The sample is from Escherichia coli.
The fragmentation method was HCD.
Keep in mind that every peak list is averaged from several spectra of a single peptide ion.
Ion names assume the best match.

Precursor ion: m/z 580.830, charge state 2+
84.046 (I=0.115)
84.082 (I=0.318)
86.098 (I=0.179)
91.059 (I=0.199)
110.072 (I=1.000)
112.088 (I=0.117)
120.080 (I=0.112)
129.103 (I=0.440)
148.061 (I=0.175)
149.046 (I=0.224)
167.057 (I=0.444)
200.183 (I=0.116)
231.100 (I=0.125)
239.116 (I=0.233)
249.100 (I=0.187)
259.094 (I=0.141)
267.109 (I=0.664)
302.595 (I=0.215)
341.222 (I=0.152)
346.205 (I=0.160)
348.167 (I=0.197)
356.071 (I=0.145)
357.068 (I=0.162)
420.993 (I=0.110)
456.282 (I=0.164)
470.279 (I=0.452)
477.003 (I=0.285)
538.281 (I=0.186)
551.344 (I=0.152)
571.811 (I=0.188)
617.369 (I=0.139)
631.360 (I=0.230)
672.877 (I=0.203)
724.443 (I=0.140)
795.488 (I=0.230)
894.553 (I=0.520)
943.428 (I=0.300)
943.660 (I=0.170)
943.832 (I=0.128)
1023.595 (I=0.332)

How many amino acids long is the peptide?
10 amino acid residues.

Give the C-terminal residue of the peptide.
It is lysine (K).

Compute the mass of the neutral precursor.
1159.645 Da [(m/z − 1.00728) × 2].

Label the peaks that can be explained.
341.222 y3+ +PPK, 724.443 y6+ +LNR, 795.488 y7+ +A, 894.553 y8+ +V, 1023.595 y9+ +E, 267.109 b2+ +HE, 129.103 y1-H2O+, 249.100 b2-H2O+, 348.167 b3-H2O+, 239.116 a2+, 84.046 immonium E-H2O, 84.082 immonium K-NH3, 86.098 immonium L/I, 110.072 immonium H, 112.088 immonium R-NH3

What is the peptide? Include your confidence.
1. HEVALNRPPK (confidence 0.99)

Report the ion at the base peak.
The peak at m/z 110.072 is assigned to immonium H, which represents the immonium ion of histidine.